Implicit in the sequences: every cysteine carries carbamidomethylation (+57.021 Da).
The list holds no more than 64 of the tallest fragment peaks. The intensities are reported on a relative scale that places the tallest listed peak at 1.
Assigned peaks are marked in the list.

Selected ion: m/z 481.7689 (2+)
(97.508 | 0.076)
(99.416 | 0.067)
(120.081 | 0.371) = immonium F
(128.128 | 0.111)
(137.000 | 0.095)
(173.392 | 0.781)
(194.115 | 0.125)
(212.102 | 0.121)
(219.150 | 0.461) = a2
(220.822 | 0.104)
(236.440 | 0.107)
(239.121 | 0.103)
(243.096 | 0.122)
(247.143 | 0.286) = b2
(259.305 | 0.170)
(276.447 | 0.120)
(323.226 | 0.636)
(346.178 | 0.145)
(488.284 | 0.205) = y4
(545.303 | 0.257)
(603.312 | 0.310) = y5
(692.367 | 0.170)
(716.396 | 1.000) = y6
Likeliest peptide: FVLDLAER
Estimated confidence: 90%
PTMs: none | Molecular formula: C44H71N11O13 | Theoretical neutral mass: 961.5233 Da | Precursor mass error: -0.0 ppm | Cleavages seen: 3 of 7 | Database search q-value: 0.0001 | Species: Ferrimicrobium acidiphilum | Observed mass: 961.523 Da

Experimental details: Sample origin: Ferrimicrobium acidiphilum DSM 19497. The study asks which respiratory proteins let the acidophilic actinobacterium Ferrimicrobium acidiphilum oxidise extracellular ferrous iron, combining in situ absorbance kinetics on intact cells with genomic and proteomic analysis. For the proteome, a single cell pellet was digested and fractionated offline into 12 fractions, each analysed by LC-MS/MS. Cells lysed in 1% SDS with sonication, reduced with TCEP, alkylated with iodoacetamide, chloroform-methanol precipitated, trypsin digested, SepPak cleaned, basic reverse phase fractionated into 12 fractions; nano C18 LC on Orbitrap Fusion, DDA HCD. Recorded for this sample: run type: fraction series; strain: DSM 19497; material: cells; fraction: basic reverse phase fraction 12. The digestion used trypsin. Fragment spectra were generated by HCD and measured on Orbitrap Fusion.